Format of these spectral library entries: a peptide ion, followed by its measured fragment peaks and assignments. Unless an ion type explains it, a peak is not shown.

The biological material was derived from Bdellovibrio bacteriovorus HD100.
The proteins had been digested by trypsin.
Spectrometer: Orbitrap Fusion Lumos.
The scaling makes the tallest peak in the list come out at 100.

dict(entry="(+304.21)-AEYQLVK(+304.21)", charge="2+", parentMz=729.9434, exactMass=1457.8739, data=[(305.214, 40, "whole tag"), (348.258, 15, "a1"), (376.252, 37, "b1"), (451.320, 100, "y1"), (505.299, 36, "b2"), (550.391, 30, "y2"), (640.366, 16, "a3"), (663.475, 28, "y3"), (668.354, 34, "b3"), (721.429, 9, "prec-NH3^2"), (791.534, 17, "y4"), (796.414, 63, "b4"), (909.501, 60, "b5"), (954.592, 16, "y5"), (1008.566, 52, "b6"), (1083.637, 15, "y6")])
How sure: 0.99

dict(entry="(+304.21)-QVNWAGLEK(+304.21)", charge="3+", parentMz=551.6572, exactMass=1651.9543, data=[(159.091, 52, "Imm-W"), (281.678, 7, "y2-H2O^2"), (305.214, 15, "whole tag"), (405.278, 6, "a1"), (433.271, 41, "b1"), (451.319, 64, "y1"), (532.340, 27, "b2"), (562.350, 12, "y2-H2O"), (580.361, 54, "y2"), (618.387, 8, "a3"), (646.382, 100, "b3"), (693.446, 8, "y3"), (750.465, 49, "y4"), (804.467, 7, "a4"), (821.503, 8, "y5"), (832.462, 12, "b4"), (903.497, 7, "b5"), (960.518, 18, "b6")])
How sure: 0.99